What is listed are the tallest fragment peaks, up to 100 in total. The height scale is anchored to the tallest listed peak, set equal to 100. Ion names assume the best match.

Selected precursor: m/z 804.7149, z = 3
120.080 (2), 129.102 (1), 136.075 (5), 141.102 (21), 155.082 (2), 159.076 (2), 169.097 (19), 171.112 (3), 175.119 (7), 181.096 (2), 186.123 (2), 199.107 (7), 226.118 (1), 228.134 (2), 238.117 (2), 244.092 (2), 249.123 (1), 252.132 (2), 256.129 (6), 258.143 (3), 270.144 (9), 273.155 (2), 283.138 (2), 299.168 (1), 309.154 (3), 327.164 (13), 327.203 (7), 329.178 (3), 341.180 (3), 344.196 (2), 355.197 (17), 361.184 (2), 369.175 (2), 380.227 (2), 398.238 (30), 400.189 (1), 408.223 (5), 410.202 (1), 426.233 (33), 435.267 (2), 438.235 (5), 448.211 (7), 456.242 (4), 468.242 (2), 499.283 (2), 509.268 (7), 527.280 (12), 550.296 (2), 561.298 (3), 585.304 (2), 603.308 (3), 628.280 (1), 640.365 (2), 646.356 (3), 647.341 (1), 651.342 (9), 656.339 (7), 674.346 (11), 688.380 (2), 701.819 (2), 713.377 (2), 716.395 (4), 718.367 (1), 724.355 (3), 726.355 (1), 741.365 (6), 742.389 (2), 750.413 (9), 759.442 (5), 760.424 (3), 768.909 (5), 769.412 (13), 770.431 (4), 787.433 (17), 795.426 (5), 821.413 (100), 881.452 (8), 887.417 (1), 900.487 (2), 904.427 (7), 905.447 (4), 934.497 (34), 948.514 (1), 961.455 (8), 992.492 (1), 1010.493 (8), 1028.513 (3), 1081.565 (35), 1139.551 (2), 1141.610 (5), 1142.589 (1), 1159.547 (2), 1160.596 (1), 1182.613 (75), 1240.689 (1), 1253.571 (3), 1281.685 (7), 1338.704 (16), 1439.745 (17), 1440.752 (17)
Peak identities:
175.12 y1+ +R
435.27 y3+ +IF
550.30 y4+ +D
651.34 y5+ +T
750.41 y6+ +V
881.45 y7+ +M
1010.49 y8+ +E
1139.55 y9+ +E
1253.57 y10+ +N
726.36 y12++ +PT
244.09 b2+ +QD
400.19 b3+ +R
249.12 b4++ +P
628.28 b5+ +M
741.37 b6+ +L
904.43 b7+ +Y
961.46 b8+ +G
1159.55 b10+ +PT
701.82 b12++ +NE
992.49 y8-H2O+
724.36 b6-NH3+
887.42 b7-NH3+
120.08 F immonium
136.08 Y immonium
Possible sequences:
- QDRPMLYGPTNEEMVTDIFR, 90%
Chemical formula: C104H162N28O34S2; Calculated monoisotopic mass: 2411.1250 Da; Error: -0.9 ppm; Matched intensity: 12%; Bond coverage: 16 of 19; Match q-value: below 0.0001
Likely interfering peptide: APTGVTFLPYLSGER (2+), giving b2+ 169.10, b3+ 270.14, b4+ 327.16, y3+ 361.18, b5+ 426.23, y4+ 448.21, b6+ 527.28, y5+ 561.30, b7+ 674.35, b8+ 787.43, y7+ 821.41, y8+ 934.50, y9+ 1081.57, y10+ 1182.61, y12+ 1338.70, y13+ 1439.75

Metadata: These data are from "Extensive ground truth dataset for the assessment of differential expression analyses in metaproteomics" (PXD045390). Protease for the digest: trypsin. Precursors were fragmented using HCD; instrument: Orbitrap Exploris 480.